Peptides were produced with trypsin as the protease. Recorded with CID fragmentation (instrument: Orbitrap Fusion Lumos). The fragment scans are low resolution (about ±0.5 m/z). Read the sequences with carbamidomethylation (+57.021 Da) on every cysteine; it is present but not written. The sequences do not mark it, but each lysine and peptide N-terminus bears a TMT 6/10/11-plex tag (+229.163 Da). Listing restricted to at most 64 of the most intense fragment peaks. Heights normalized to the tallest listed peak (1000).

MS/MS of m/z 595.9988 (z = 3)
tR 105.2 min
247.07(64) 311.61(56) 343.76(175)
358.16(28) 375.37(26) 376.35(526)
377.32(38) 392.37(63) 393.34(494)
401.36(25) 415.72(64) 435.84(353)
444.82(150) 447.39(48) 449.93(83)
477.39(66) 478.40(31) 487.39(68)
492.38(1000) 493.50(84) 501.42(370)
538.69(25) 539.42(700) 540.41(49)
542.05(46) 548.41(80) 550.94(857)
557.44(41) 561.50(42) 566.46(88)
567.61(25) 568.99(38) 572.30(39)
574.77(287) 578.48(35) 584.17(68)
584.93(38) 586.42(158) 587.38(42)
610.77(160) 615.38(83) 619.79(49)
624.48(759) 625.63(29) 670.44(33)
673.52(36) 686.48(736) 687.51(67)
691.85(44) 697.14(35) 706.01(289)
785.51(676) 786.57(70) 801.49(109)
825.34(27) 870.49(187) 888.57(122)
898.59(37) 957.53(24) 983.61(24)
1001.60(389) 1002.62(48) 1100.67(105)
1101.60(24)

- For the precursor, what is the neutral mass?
  Applying (m/z − 1.00728) × 3 yields 1784.975 Da.

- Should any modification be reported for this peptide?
  Yes, as follows: oxidation on M9.

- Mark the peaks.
  376.35 y1 | 539.42 y2 | 686.48 y3 | 343.76 y3 2+ | 785.51 y4 | 393.34 y4 2+ | 898.59 y5 | 449.93 y5 2+ | 557.44 y7 2+ | 586.42 b3 | 673.52 b4 | 801.49 b5 | 401.36 b5 2+ | 888.57 b6 | 444.82 b6 2+ | 1001.60 b7 | 501.42 b7 2+ | 1100.67 b8 | 550.94 b8 2+ | 624.48 b9 2+ | 706.01 b10 2+ | 870.49 b6-H2O | 435.84 b6-H2O 2+ | 983.61 b7-H2O | 492.38 b7-H2O 2+ | 615.38 b9-H2O 2+ | 377.32 y1 M+1 | 540.41 y2 M+1 | 587.38 b3 M+1 | 687.51 y3 M+1 | 786.57 y4 M+1 | 1002.62 b7 M+1 | 1101.60 b8 M+1

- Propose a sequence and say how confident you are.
  1) DQLSQSIVM[Oxidation]YK (0.99)

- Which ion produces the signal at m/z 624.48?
  It is b9 2+ at m/z 624.48: the first 9 residues (DQLSQSIVM), charge 2+.

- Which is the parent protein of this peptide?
  Structural maintenance of chromosomes flexible hinge domain-containing protein 1 (SMCHD1, A6NHR9), residues 1631 to 1641.

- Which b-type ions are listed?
  b3, b4, b5, b6, b7, b8, b9 and b10.

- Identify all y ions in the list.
  y1, y2, y3, y4, y5 and y7.